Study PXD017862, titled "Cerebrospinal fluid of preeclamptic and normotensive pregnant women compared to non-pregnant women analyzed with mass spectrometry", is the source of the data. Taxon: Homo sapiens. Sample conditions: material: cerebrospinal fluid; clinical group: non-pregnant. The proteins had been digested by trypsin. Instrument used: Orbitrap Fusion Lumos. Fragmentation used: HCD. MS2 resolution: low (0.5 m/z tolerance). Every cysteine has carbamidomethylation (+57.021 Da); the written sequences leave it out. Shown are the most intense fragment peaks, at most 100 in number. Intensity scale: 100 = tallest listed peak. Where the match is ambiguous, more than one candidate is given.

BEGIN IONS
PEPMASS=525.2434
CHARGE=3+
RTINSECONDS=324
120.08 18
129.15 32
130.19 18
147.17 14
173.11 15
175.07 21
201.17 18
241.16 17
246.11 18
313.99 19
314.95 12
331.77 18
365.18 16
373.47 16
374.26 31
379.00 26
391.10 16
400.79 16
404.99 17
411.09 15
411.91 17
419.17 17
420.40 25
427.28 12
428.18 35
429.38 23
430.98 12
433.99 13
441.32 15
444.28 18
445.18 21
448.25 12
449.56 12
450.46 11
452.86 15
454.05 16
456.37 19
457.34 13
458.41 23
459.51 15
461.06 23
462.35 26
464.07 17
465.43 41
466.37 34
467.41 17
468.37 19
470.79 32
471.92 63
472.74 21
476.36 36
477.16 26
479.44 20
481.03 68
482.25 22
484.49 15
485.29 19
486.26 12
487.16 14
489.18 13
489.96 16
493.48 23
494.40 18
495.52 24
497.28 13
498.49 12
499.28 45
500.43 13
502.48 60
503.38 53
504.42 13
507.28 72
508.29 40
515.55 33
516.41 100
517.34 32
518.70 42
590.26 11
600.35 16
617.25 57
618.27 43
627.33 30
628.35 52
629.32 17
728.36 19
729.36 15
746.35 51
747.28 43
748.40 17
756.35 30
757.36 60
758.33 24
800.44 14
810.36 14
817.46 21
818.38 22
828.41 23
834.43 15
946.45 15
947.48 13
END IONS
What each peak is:
mz,ion
175.07,y1
246.11,y2
374.26,y3
502.48,y4
617.25,y5
746.35,y6
817.46,y7
946.45,y8
428.18,b4
499.28,b5
628.35,b6
757.36,b7
828.41,b8
479.44,b9++
485.29,y4-NH3
728.36,y6-H2O
500.43,b5 iso1
629.32,b6 iso1
758.33,b7 iso1
Hits:
  ARAEAQ[+0.9840]EAEDQQAR (90%)
  ARAEAQEAEDQ[+0.9840]QAR (5%)
Mods: deamidation on Q6
Cleavages seen: 10 of 13
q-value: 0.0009
Protein match: ProSAAS (PCSK1N, Q9UHG2)
Position in protein: 91-104
Measured neutral mass: 1572.708 Da
Residues whose order the peaks leave open: A1-E4